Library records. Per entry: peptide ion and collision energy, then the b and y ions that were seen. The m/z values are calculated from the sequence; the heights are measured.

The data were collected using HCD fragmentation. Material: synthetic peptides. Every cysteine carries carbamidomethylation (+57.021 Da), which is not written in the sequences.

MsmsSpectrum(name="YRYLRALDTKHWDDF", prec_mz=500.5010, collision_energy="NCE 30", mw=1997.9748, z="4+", mass_to_charge=[611.973,526.288,166.086,612.644,573.630,640.859,535.288,474.714,281.113,473.261,376.714,709.389,576.812,468.774,320.172,719.278,582.219,412.232,396.140,483.235,275.157], abundance=[100,95,59,54,33,14,14,13,9,7,3,3,2,2,2,1,1,1,1,1,1], label=["b14^3+","b8^2+","y1","y14^3+","b13^3+","b10^2+","b12^3+","y7^2+","y2","b11^3+","b5^2+","b11^2+","b9^2+","b7^2+","b2","y5","y4","b6^2+","y3","b3","b6^3+"])

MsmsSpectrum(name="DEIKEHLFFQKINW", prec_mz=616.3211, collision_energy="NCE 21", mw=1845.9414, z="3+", mass_to_charge=[616.832,433.224,821.933,205.097,764.912,835.446,982.515,506.759,801.943,752.357,245.077,548.303,491.761,376.682,319.140,580.293,688.378,745.401,708.370,560.319,865.441,644.322,418.227,358.161,681.354], abundance=[100,35,33,28,23,23,21,21,18,18,16,14,10,10,8,8,7,7,6,5,5,3,3,3,2], label=["y9^2+","b7^2+","b13^2+","y1","b12^2+","y6","y7","b8^2+","y12^2+","b6","b2","y8^2+","y7^2+","b6^2+","y2","b9^2+","y5","y11^2+","b11^2+","y4","b7","b10^2+","y6^2+","b3","y10^2+"])

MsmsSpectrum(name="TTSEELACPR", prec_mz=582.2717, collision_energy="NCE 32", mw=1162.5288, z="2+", mass_to_charge=[961.441,503.239,745.366,616.324,203.103,432.202,874.409,272.172,548.220,419.177,1062.488,290.135,661.304,308.665,481.224,531.748,732.341,437.708], abundance=[100,62,53,53,34,31,28,22,4,3,3,1,1,1,1,1,1,1], label=["y8","y4","y6","y5","b2","y3","y7","y2","b5","b4","y9","b3","b6","y5^2+","y8^2+","y9^2+","b7","y7^2+"])

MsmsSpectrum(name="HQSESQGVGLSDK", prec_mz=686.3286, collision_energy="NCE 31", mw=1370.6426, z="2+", mass_to_charge=[1106.532,266.125,519.277,349.172,675.367,1234.591,890.458,262.140,853.380,910.401,147.113,1019.500,1023.485,754.311,482.199,1225.544,697.290,462.256,353.157,618.346,617.799,569.231,1110.517,455.704,377.659,427.194], abundance=[100,88,54,38,30,27,22,20,20,19,19,15,14,11,11,10,9,8,8,8,6,4,4,4,3,2], label=["y11","b2","y5","y3","y7","y12","y9","y2","b8","b9","y1","y10","b10","b7","b4","b12","b6","y4","b3","y6","y12^2+","b5","b11","b9^2+","b7^2+","b8^2+"])

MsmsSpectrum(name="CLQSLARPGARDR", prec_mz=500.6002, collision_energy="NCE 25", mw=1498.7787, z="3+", mass_to_charge=[613.839,175.119,549.810,663.341,274.122,605.827,402.181,671.358,506.294,449.752], abundance=[100,45,40,37,28,11,11,6,5,5], label=["y11^2+","y1","y10^2+","b12^2+","b2","b11^2+","b3","y6","y9^2+","y8^2+"])

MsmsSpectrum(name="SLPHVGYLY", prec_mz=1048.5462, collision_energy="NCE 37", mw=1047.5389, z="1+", mass_to_charge=[435.235,298.176,201.123,591.325,751.377,534.303,848.430,295.165,754.388,182.081,614.318], abundance=[100,26,21,16,15,14,9,9,7,3,3], label=["b4","b3","b2","b6","y6","b5","y7","y2","b7","y1","y5"])

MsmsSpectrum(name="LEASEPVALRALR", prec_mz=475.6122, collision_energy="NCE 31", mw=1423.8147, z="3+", mass_to_charge=[591.851,656.373,448.295,556.333,243.134,175.119,512.817,314.171,288.203,350.235], abundance=[100,33,27,22,22,11,5,2,1,1], label=["y11^2+","y12^2+","y8^2+","y10^2+","b2","y1","y9^2+","b3","y2","y6^2+"])

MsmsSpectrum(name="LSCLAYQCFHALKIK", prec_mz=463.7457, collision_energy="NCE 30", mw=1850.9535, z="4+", mass_to_charge=[147.113,508.789,654.350,361.154,572.818,474.238,260.197,545.275,201.123,572.413,355.240,689.869,1016.571,709.472,501.376,746.411,388.292,856.540,428.774,551.286], abundance=[100,92,87,80,66,57,54,50,39,38,35,35,32,28,16,14,12,12,11,8], label=["y1","y8^2+","y10^2+","b3","y9^2+","b4","y2","b5","b2","y5","y6^2+","y11^2+","y8","y6","y4","y12^2+","y3","y7","y7^2+","y13^3+"])

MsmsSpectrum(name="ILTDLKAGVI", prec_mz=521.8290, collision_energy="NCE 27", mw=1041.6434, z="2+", mass_to_charge=[816.483,227.175,600.408,715.435,456.282,929.567,911.556,132.102,487.324,328.223,443.250,408.745,812.488,465.287,556.334,231.170,755.466,359.229,684.429,288.192], abundance=[100,40,16,16,14,14,10,10,8,4,4,3,3,3,2,1,1,1,1,1], label=["y8","b2","y6","y7","b9^2+","y9","b9","y1","y5","b3","b4","y8^2+","b8","y9^2+","b5","y2","b7","y4","b6","y3"])

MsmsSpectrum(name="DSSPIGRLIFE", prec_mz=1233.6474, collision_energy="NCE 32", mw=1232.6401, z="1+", mass_to_charge=[1118.620,713.358,1086.594,944.556,1031.588,939.526,295.129,826.442,734.420], abundance=[100,10,10,10,5,4,3,3,3], label=["y10","b7","b10","y8","y9","b9","y2","b8","y6"])

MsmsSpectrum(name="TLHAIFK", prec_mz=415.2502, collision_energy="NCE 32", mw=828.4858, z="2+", mass_to_charge=[308.184,615.361,294.181,147.113,478.302,423.235,352.198,407.265,364.726,536.319,215.139,728.445,683.388], abundance=[100,65,48,43,42,37,35,28,18,15,14,3,1], label=["y5^2+","y5","y2","y1","y4","b4","b3","y3","y6^2+","b5","b2","y6","b6"])

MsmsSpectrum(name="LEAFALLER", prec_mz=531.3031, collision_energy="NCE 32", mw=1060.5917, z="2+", mass_to_charge=[819.472,243.134,601.367,748.435,948.515,314.171,530.330,417.246,175.119,304.162,461.239,532.277,374.721,410.240,474.761], abundance=[100,57,39,36,20,18,18,12,7,5,2,1,1,1,1], label=["y7","b2","y5","y6","y8","b3","y4","y3","y1","y2","b4","b5","y6^2+","y7^2+","y8^2+"])

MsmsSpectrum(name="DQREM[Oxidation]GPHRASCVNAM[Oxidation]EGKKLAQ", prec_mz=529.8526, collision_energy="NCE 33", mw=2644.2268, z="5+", mass_to_charge=[147.076,552.244,575.923,322.708,481.207,218.114,529.237,496.266,827.862,721.307,459.293,770.841,508.250,644.409,657.328,602.821,638.321,460.747,244.093,863.381,773.452,605.970,400.194,641.291,265.122,560.284,597.775,587.388,427.863,772.353,733.293,375.174,338.640,200.601,387.229,367.150,294.197,331.198], abundance=[100,62,28,28,20,16,16,13,12,11,10,10,9,9,8,7,7,6,6,5,5,5,5,4,4,4,3,3,3,3,3,2,2,2,2,2,1,1], label=["y1","b14^3+","b15^3+","y6^2+","b12^3+","y2","b4","y9^2+","b14^2+","b12^2+","y4","b13^2+","y14^3+","y6","y18^3+","y11^2+","y17^3+","y8^2+","b2","b15^2+","y7","y16^3+","b3","b11^2+","b4^2+","y15^3+","b10^2+","y5","b11^3+","b20^3+","b6","b9^3+","b5^2+","b3^2+","y7^2+","b6^2+","y5^2+","y3"])